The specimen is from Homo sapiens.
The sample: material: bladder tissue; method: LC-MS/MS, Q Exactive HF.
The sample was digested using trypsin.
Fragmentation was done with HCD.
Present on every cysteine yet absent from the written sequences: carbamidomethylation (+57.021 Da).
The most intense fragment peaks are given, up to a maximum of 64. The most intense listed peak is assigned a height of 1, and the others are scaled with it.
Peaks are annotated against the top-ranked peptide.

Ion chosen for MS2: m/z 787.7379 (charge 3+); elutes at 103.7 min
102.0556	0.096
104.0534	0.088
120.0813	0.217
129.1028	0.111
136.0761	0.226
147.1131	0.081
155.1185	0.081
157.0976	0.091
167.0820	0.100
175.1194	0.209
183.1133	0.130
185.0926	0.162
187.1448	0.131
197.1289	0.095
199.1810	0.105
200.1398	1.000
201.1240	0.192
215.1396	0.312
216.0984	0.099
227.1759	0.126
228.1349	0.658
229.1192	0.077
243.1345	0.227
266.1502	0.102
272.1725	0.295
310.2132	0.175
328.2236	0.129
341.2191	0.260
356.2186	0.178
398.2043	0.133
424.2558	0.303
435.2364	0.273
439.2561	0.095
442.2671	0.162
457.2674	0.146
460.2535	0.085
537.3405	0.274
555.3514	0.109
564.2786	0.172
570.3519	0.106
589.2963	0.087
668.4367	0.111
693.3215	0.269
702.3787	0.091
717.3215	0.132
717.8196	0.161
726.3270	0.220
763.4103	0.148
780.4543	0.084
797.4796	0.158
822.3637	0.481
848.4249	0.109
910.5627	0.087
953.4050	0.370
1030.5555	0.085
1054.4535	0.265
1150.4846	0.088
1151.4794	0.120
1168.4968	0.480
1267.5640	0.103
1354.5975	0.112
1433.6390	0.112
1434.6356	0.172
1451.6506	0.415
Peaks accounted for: 102.0556: imm E; 104.0534: imm M; 136.0761: imm Y; 157.0976: int(PS-CO); 167.0820: int(PS-H2O); 175.1194: y(1); 185.0926: int(PS); 187.1448: int(LT-CO); 197.1289: int(LT-H2O); 199.1810: int(IL-CO); 200.1398: a(2); 215.1396: int(LT); 216.0984: int(NT); 227.1759: int(IL); 228.1349: b(2); 243.1345: int(IE); 272.1725: y(2); 310.2132: int(ILT-H2O); 328.2236: int(ILT); 341.2191: b(3); 356.2186: int(LIE); 398.2043: int(PSVN); 424.2558: b(4)-H2O; 435.2364: y(3); 442.2671: b(4); 457.2674: int(TLIE); 537.3405: b(5)-H2O; 555.3514: b(5); 564.2786: y(4); 668.4367: b(6); 693.3215: y(5); 717.3215: y(12)-H2O++; 717.8196: y(12)-NH3++; 726.3270: y(12)++; 780.4543: b(7)-NH3; 797.4796: b(7); 822.3637: y(6); 910.5627: b(8); 953.4050: y(7); 1054.4535: y(8); 1150.4846: y(9)-H2O; 1151.4794: y(9)-NH3; 1168.4968: y(9); 1267.5640: y(10); 1354.5975: y(11); 1433.6390: y(12)-H2O; 1434.6356: y(12)-NH3; 1451.6506: y(12)
Peptide call: NILTLIELPSVNTMEEEYPR (high)
PTMs: none
Elemental formula: C104H169N25O35S
Calculated mass: 2360.1934 Da
Matched intensity: 85%
Protein match: Serine/threonine-protein kinase SMG1 (SMG1, Q96Q15)
Order not fixed by the main ion series: N1-I2